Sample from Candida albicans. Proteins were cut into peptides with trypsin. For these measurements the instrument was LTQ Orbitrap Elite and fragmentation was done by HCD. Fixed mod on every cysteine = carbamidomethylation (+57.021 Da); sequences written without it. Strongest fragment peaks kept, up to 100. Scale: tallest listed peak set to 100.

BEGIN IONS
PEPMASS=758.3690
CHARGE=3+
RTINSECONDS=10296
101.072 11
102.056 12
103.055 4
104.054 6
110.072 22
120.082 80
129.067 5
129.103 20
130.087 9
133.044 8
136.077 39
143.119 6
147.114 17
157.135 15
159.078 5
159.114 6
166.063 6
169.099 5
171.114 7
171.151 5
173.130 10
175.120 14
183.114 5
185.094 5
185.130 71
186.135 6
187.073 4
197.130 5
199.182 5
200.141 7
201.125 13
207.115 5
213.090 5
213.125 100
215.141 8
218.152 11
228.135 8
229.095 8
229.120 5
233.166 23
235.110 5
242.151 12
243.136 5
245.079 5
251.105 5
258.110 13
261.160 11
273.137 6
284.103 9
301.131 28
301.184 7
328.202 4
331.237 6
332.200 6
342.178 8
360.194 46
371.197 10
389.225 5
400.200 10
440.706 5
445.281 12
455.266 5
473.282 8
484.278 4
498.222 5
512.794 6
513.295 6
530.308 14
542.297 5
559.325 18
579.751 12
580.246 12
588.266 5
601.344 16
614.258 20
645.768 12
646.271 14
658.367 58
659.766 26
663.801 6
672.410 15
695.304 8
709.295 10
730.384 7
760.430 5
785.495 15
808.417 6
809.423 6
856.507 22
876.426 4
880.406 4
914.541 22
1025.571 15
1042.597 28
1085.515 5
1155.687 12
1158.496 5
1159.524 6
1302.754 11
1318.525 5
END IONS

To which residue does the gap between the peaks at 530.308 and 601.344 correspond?
The peaks are 71.036 apart, matching alanine (A) with residue mass 71.037.

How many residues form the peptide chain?
Residue count: 21.

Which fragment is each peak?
{"175.120": "y1 +R", "473.282": "y5", "530.308": "y6 +G", "601.344": "y7 +A", "658.367": "y8 +G", "856.507": "y10 +VV", "301.131": "b2 +YH", "400.200": "b3 +V", "880.406": "b7", "440.706": "b7^2", "1158.496": "b9 +YD", "579.751": "b9^2", "1318.525": "b10 +C", "659.766": "b10^2", "709.295": "b11^2 +V", "328.202": "y3-NH3", "273.137": "a2", "228.135": "internal-VGA", "242.151": "internal-AGL", "102.056": "immonium E", "110.072": "immonium H", "133.044": "immonium C(cam)", "136.077": "immonium Y"}

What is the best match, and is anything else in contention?
#1 YHVVDHEYDCVVVGAGGAGLR (confident)

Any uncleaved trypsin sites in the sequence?
None present.

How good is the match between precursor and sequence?
The computed m/z is 758.3638; the error is therefore +6.9 ppm.

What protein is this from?
Succinate dehydrogenase [ubiquinone] flavoprotein subunit, mitochondrial (SDH12, Q5A1E8), residues 48 to 68.